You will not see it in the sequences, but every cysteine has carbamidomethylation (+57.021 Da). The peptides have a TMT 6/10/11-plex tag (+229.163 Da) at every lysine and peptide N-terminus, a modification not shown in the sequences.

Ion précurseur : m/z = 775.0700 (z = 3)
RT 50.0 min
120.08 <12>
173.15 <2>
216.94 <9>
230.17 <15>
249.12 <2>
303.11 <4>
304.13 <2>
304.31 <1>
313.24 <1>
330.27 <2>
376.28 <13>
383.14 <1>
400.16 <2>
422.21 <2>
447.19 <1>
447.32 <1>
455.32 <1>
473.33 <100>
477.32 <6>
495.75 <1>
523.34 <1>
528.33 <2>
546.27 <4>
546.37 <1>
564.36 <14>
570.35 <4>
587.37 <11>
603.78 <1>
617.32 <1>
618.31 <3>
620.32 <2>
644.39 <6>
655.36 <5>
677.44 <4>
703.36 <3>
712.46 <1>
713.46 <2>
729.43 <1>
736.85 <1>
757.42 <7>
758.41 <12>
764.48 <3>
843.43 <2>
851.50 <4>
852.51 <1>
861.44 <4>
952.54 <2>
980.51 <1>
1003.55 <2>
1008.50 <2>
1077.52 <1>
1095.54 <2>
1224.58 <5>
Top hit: ETGWASFSEFTSSLSTK
Confidence: 99%
Modified residues: only the fixed ones | Monoisotopic mass: 2322.1785 Da | Precursor error: +4.1 ppm | Intensity explained: 32% | Backbone bonds with an ion: 12 of 16 | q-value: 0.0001 | Protein's organism: Rattus norvegicus | Residues whose order the peaks leave open: E1-W4, A5-S6
What each peak is: 120.08 [imm F] | 230.17 [tag ion] | 376.28 [y1+] | 477.32 [y2+] | 564.36 [y3+] | 677.44 [y4+] | 703.36 [b4+] | 764.48 [y5+] | 843.43 [b6-H2O+] | 851.50 [y6+] | 861.44 [b6+] | 952.54 [y7+] | 980.51 [a7+] | 1008.50 [b7+] | 1077.52 [b8-H2O+] | 1095.54 [b8+] | 1224.58 [b9+]

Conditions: Species sampled: Rattus norvegicus. Conditions of this sample: material: adenohypophysis; multiplexed conditions: negative control and GnRH (gonadorelin) treated. Proteolysis was carried out with trypsin. Measured on Q Exactive HF (HCD).